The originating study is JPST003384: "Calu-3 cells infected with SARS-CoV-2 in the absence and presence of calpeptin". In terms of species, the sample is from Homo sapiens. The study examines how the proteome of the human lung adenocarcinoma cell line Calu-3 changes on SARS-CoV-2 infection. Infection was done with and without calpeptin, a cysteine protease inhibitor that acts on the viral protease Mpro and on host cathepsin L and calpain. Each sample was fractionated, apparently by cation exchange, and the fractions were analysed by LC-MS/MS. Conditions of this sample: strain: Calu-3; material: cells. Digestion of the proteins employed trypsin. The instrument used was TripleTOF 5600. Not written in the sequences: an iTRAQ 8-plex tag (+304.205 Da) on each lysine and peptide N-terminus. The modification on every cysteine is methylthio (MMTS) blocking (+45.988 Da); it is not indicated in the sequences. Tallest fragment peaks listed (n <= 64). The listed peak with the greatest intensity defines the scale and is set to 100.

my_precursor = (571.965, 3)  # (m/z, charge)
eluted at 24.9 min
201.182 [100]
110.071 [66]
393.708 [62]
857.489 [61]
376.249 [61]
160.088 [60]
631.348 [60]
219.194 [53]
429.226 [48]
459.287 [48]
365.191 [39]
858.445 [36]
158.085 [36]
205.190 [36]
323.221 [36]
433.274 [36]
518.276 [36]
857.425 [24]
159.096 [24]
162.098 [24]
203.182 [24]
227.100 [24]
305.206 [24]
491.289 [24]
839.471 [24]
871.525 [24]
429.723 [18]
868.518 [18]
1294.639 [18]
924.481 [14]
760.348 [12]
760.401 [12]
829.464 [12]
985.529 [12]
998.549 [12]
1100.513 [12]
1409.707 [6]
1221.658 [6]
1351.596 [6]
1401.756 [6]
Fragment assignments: immonium H at 110.071, b4^2 at 365.191, b1 at 376.249, b5^2 at 393.708, b6^2 at 429.226, b2-18 at 459.287, y6 at 518.276, y7 at 631.348, y8 at 760.401, b6 at 857.425, y12 at 1100.513
Assignment: ATHDGAPELGAGGTR (near certain)
Modified residues: only the fixed ones
Elemental formula: C64[13C]7H116N23[15N]O25
Monoisotopic mass: 1712.8749 Da
Intensity explained: 37%
Bond coverage: 8 of 14
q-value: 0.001
Source protein: Haloacid dehalogenase-like hydrolase domain-containing 5 (HDHD5, Q9BXW7)
Protein positions: 332-346